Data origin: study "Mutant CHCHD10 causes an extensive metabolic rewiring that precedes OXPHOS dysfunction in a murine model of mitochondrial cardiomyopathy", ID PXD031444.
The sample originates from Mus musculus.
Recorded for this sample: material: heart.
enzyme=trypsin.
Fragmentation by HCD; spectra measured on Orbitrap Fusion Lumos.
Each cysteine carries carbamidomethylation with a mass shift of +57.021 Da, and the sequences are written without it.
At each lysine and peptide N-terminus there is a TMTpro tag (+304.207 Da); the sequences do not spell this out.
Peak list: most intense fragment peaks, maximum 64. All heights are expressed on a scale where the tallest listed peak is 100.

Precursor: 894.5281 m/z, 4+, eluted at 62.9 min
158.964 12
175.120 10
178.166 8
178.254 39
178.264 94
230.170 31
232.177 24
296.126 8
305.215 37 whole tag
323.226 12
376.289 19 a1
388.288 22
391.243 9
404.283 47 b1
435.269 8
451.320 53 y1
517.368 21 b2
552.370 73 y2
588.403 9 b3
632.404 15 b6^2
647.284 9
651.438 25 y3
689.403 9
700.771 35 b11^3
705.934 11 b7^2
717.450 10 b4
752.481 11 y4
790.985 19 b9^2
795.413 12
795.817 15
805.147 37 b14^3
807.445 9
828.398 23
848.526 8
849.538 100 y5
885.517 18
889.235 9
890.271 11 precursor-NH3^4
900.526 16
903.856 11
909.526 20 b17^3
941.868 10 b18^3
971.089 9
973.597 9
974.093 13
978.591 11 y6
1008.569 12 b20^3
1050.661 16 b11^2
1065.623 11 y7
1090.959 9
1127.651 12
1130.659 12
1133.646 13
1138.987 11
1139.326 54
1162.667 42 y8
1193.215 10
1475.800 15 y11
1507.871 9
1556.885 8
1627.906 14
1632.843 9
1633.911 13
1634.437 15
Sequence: VIAENKFGLSKPSEPSEPTVTK (0.99)
Chemical formula: C137[13C]28H272N30[15N]8O47
Mass error: +1.9 ppm
Bond coverage: 16 of 21
Protein match: Titin (Ttn, A2ASS6)
Position in protein: 32983-33004
Protein's organism: Mus musculus
Neutral mass: 3574.083 Da